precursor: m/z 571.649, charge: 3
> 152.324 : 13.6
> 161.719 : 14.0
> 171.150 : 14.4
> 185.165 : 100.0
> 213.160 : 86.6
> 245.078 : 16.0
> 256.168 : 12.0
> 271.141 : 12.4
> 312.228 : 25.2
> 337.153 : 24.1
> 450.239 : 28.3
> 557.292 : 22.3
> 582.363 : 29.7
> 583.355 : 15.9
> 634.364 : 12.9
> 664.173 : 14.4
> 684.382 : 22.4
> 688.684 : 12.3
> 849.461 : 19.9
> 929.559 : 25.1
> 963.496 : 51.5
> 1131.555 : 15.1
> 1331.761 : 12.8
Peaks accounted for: a(2) 185.165, b(2) 213.160, y(9) 963.496, b(6) 582.363, y(4) 450.239, b(3) 312.228, y(3) 337.153, y(11)-H2O++ 557.292, y(8) 849.461, y(6) 634.364, internal VGN 271.141, internal VVG 256.168
Peptide call: VLVVGNPANTNALICSK, firm
Modifications: none
Calculated monoisotopic mass: 1711.9291 Da
Bond coverage: 8 of 16
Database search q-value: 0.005
Precursor neutral mass: 1711.925 Da
Residues whose order the peaks leave open: V1-L2, V4-N6, P7-A8, T10-N11, A12-L13, C15-K17

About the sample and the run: Organisms in this study: Ramazzottius varieornatus and Hypsibius exemplaris. Recorded for this sample: material: storage cells; treatment: starved 48 h. The peptides come from proteins digested with trypsin. Note that the data were acquired on Orbitrap Exploris 480 with HCD fragmentation.